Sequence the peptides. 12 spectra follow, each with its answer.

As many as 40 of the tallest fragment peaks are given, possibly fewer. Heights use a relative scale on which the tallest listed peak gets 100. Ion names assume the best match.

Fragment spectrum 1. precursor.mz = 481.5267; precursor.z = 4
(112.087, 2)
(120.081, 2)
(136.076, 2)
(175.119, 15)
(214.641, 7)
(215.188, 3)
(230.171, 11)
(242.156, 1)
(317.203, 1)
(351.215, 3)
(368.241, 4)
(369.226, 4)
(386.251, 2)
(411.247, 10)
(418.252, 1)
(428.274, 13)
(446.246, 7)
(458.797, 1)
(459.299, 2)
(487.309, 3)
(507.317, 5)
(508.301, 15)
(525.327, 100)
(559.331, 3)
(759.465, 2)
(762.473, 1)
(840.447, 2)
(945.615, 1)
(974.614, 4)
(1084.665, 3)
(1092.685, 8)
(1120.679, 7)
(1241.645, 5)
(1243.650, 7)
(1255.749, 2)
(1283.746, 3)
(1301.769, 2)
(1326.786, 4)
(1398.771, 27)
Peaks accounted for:
* 175.12 = y1 +R
* 428.27 = y3 +PR
* 214.64 = y3²⁺
* 525.33 = y4 +P
* 317.20 = b1 +[+229.1629]-S
* 446.25 = b2 +E
* 559.33 = b3 +I
* 458.80 = b4²⁺ +K[+229.1629]
* 487.31 = b5²⁺ +G
* 1120.68 = b6 +F
* 1283.75 = b7 +Y
* 1398.77 = b8 +D
* 411.25 = y3-NH3
* 507.32 = y4-H2O
* 508.30 = y4-NH3
* 418.25 = a2
* 1092.69 = a6
* 1255.75 = a7
* 351.22 = internal PPR
* 112.09 = imm(R-NH3)
* 120.08 = imm(F)
* 136.08 = imm(Y)
* 230.17 = cleaved tag
Candidates, best first: {"[+229.1629]-SEIK[+229.1629]GFYDPPRR": "99%"}

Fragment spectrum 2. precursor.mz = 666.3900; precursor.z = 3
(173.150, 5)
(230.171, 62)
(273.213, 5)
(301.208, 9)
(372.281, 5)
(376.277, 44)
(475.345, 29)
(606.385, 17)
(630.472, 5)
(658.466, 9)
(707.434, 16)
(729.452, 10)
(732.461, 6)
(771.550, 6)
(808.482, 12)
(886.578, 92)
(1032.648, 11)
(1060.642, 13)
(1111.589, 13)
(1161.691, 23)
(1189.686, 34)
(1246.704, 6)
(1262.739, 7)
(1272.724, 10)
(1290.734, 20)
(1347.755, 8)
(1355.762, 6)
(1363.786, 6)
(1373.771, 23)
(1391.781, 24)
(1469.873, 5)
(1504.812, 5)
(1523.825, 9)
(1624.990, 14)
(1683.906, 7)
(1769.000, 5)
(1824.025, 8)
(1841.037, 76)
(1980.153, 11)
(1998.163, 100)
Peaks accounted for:
* 376.28 = y1 +K[+229.1629]
* 475.35 = y2 +V
* 606.39 = y3 +M
* 707.43 = y4 +T
* 808.48 = y5 +T
* 1111.59 = y8 +SSE
* 301.21 = b1 +[+229.1629]-A
* 658.47 = b2 +K[+229.1629]
* 771.55 = b3 +L
* 886.58 = b4 +D
* 1060.64 = b6 +SS
* 1189.69 = b7 +E
* 1290.73 = b8 +T
* 1391.78 = b9 +T
* 1272.72 = b8-H2O
* 1373.77 = b9-H2O
* 1504.81 = b10-H2O
* 273.21 = a1
* 630.47 = a2
* 1032.65 = a6
* 1161.69 = a7
* 1262.74 = a8
* 1363.79 = a9
* 230.17 = cleaved tag
Candidates, best first: {"[+229.1629]-AK[+229.1629]LDSSETTMVK[+229.1629]": "99%"}

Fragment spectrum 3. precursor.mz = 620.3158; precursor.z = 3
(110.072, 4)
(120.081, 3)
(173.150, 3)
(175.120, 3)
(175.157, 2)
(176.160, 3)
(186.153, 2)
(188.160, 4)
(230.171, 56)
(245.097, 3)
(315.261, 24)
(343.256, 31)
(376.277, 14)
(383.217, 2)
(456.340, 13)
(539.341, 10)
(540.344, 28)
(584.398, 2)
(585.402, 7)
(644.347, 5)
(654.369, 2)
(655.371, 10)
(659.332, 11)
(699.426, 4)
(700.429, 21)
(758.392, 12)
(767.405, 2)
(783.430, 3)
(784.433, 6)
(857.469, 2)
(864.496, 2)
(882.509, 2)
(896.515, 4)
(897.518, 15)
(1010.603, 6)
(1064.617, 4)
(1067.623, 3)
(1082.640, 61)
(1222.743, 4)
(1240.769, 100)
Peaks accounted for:
* 175.12 = y1 +R
* 659.33 = y5
* 857.47 = y7 +VV
* 644.35 = b4
* 758.39 = b5 +N
* 230.17 = cleaved tag
Candidates, best first: {"[+229.1629]-GIEDNPM[+15.9949]VVPLC[+57.0215]NR": "85%"}

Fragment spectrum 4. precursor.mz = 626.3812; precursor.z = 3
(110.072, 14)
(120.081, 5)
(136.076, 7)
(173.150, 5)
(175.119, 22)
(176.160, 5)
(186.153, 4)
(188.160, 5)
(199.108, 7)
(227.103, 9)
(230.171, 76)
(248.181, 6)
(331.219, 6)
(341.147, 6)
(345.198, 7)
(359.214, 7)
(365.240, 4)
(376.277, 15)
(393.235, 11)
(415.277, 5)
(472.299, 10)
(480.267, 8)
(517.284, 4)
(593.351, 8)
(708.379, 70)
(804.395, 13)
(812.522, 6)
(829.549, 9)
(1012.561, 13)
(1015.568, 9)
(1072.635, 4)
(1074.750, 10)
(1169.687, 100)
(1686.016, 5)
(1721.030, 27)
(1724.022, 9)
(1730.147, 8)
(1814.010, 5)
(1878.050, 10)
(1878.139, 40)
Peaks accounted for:
* 376.28 = y1 +K[+229.1629]
* 359.21 = b1 +[+229.1629]-E
* 517.28 = b3 +SA
* 804.40 = b6 +ATD
* 331.22 = a1
* 230.17 = cleaved tag
Candidates, best first: {"[+229.1629]-ESAATDVLQK[+229.1629]K[+229.1629]": "90%"}

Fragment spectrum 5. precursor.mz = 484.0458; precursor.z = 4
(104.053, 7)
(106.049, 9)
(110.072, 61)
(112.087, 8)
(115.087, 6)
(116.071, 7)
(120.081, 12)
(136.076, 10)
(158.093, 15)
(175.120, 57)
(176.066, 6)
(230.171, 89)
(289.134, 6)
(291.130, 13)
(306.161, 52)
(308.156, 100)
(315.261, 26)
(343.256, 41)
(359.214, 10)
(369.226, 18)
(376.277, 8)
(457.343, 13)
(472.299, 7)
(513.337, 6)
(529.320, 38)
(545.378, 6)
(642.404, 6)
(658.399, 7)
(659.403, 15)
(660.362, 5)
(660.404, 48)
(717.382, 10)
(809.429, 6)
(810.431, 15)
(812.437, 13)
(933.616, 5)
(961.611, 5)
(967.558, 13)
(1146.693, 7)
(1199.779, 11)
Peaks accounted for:
* 175.12 = y1 +R
* 369.23 = y3 +PP
* 359.21 = b1 +[+229.1629]-E
* 472.30 = b2 +L
* 529.32 = b3 +G
* 642.40 = b4 +I
* 1199.78 = b7 +SIK[+229.1629]
* 158.09 = y1-NH3
* 110.07 = imm(H)
* 112.09 = imm(R-NH3)
* 230.17 = cleaved tag
Candidates, best first: {"[+229.1629]-ELGISIK[+229.1629]VHEPPR": "99%"}

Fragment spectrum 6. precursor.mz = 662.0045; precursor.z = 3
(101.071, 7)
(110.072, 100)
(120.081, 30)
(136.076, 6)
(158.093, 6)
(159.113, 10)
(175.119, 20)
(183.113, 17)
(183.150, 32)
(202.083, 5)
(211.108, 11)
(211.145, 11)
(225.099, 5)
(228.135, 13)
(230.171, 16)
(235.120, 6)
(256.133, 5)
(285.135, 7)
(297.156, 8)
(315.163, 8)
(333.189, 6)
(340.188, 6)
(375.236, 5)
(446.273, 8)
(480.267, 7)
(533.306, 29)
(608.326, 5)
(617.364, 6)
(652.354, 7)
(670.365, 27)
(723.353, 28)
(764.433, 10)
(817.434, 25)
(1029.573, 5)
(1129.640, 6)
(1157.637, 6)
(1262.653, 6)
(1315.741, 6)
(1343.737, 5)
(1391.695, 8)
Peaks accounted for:
* 175.12 = y1 +R
* 375.24 = y3 +SI
* 617.36 = y5 +LE
* 764.43 = y6 +F
* 480.27 = b2 +[+229.1629]-SY
* 608.33 = b3 +Q
* 723.35 = b4 +D
* 158.09 = y1-NH3
* 101.07 = imm(Q)
* 120.08 = imm(F)
* 136.08 = imm(Y)
* 230.17 = cleaved tag
Candidates, best first: {"[+229.1629]-SYQDPSNAQFLESIR": "99%"}

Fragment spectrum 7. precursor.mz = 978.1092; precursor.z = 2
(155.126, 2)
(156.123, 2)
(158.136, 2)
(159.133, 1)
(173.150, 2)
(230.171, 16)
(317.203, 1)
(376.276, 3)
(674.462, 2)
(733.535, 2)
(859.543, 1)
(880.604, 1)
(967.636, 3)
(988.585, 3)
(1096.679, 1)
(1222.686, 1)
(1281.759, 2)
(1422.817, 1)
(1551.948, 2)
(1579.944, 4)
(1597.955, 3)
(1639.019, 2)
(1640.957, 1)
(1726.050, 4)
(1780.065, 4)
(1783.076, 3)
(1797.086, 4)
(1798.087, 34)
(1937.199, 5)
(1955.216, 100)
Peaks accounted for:
* 376.28 = y1 +K[+229.1629]
* 733.54 = y2 +K[+229.1629]
* 880.60 = y3 +F
* 967.64 = y4 +S
* 1096.68 = y5 +E
* 1281.76 = y7 +GQ
* 1639.02 = y8 +K[+229.1629]
* 317.20 = b1 +[+229.1629]-S
* 674.46 = b2 +K[+229.1629]
* 859.54 = b4 +GQ
* 988.59 = b5 +E
* 1222.69 = b7 +SF
* 1579.94 = b8 +K[+229.1629]
* 1551.95 = a8
* 1955.22 = parent
* 230.17 = cleaved tag
Candidates, best first: {"[+229.1629]-SK[+229.1629]GQESFK[+229.1629]K[+229.1629]": "90%"}

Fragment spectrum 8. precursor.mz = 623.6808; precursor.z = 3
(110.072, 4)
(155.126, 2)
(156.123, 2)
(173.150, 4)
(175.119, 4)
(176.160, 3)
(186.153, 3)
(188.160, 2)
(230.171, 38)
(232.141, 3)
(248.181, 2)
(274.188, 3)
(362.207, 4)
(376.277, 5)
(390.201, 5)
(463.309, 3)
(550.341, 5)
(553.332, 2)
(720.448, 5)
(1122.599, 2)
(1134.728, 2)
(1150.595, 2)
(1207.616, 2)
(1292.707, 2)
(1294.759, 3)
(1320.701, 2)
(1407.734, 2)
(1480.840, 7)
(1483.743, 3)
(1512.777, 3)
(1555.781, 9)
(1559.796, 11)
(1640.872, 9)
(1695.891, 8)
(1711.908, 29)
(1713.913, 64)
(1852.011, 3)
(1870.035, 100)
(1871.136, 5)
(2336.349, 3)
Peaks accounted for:
* 376.28 = y1 +K[+229.1629]
* 463.31 = y2 +S
* 550.34 = y3 +S
* 720.45 = y5 +GL
* 1134.73 = y7 +GK[+229.1629]
* 1294.76 = y8 +C[+57.0215]
* 390.20 = b1 +[+229.1629]-C[+57.0215]
* 362.21 = a1
* 230.17 = cleaved tag
Candidates, best first: {"[+229.1629]-C[+57.0215]GQC[+57.0215]GK[+229.1629]GLSSK[+229.1629]": "90%"}

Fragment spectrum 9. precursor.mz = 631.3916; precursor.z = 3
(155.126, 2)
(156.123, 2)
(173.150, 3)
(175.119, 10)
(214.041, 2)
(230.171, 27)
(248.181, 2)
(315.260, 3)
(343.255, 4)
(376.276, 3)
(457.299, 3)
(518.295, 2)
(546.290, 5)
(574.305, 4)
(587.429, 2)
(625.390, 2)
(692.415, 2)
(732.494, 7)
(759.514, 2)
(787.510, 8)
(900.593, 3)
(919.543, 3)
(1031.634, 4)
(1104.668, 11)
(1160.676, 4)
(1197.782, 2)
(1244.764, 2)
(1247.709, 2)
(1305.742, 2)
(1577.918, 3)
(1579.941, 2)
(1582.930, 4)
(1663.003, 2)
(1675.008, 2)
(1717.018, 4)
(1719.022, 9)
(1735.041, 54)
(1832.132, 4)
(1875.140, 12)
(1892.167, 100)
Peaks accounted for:
* 175.12 = y1 +R
* 732.49 = y4 +SIK[+229.1629]
* 1305.74 = y9
* 587.43 = b1 +[+229.1629]-K[+229.1629]
* 787.51 = b3 +AE
* 900.59 = b4 +I
* 1031.63 = b5 +M
* 1160.68 = b6 +E
* 1247.71 = b7 +S
* 759.51 = a3
* 625.39 = parent-H2O³⁺
* 1892.17 = parent
* 230.17 = cleaved tag
Candidates, best first: {"[+229.1629]-K[+229.1629]AEIMESIK[+229.1629]R": "90%"}

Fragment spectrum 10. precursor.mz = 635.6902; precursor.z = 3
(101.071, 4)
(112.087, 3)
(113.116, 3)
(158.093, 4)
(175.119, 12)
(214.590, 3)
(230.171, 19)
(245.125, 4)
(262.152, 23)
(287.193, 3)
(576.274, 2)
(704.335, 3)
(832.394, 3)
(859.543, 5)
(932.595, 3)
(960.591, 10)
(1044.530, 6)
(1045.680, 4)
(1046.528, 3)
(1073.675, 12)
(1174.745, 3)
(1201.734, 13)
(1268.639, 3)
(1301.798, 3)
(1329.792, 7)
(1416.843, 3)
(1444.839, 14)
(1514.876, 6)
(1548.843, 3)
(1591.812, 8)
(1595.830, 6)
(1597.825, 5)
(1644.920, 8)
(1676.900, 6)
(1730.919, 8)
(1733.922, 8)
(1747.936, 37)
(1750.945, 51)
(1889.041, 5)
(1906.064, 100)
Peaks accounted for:
* 175.12 = y1 +R
* 262.15 = y2 +S
* 576.27 = y5 +NAE
* 704.34 = y6 +Q
* 832.39 = y7 +Q
* 1046.53 = y9 +TL
* 287.19 = b1 +[+229.1629]-G
* 859.54 = b5
* 960.59 = b6 +T
* 1073.68 = b7 +L
* 1201.73 = b8 +Q
* 1329.79 = b9 +Q
* 1514.88 = b11 +NA
* 158.09 = y1-NH3
* 245.13 = y2-NH3
* 932.60 = a6
* 1045.68 = a7
* 1301.80 = a9
* 101.07 = imm(Q)
* 112.09 = imm(R-NH3)
* 230.17 = cleaved tag
Candidates, best first: {"[+229.1629]-GAGSK[+229.1629]TLQQNAESR": "99%"}

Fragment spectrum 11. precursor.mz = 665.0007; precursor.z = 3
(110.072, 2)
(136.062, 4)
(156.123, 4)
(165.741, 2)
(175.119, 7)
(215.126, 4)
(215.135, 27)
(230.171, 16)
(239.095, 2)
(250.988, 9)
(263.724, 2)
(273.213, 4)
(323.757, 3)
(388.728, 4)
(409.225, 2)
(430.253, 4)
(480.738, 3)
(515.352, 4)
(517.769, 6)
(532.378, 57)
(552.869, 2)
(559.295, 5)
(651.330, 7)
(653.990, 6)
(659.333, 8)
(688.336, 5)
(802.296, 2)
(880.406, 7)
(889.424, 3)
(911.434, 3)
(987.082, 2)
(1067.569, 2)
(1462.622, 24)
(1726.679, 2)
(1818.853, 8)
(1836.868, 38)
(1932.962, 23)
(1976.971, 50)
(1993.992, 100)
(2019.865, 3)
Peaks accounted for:
* 175.12 = y1 +R
* 532.38 = y2 +K[+229.1629]
* 388.73 = y4²⁺ +ED
* 517.77 = y6²⁺ +EE
* 430.25 = b2 +[+229.1629]-AE
* 559.30 = b3 +E
* 688.34 = b4 +E
* 515.35 = y2-NH3
* 273.21 = a1
* 659.33 = parent-NH3³⁺
* 230.17 = cleaved tag
Candidates, best first: {"[+229.1629]-AEEERDEEEDK[+229.1629]R": "99%"}

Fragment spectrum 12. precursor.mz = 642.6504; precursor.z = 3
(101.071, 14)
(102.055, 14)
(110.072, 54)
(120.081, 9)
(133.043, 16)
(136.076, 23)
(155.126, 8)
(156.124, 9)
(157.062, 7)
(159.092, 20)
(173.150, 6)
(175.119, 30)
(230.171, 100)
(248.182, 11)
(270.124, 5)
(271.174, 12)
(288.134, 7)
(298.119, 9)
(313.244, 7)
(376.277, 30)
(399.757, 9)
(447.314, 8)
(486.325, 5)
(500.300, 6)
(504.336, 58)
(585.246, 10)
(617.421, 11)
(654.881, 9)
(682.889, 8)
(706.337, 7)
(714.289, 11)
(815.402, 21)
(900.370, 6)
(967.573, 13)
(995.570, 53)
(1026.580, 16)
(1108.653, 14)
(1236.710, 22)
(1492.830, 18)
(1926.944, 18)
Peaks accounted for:
* 175.12 = y1 +R
* 585.25 = y4 +YSC[+57.0215]
* 714.29 = y5 +E
* 900.37 = y6 +W
* 1026.58 = b7
* 102.06 = imm(E)
* 133.04 = imm(C(cam))
* 136.08 = imm(Y)
* 159.09 = imm(W)
* 230.17 = cleaved tag
Candidates, best first: {"[+229.1629]-RLPTEAEWEYSC[+57.0215]R": "90%"}

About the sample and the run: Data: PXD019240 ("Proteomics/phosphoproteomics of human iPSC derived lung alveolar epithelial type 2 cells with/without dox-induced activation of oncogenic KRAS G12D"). Source organism: Homo sapiens. The protein sample was treated with trypsin for digestion. Instrument: Q Exactive HF-X. Where isotope peaks gave a fragment's charge, it was converted to its singly charged m/z.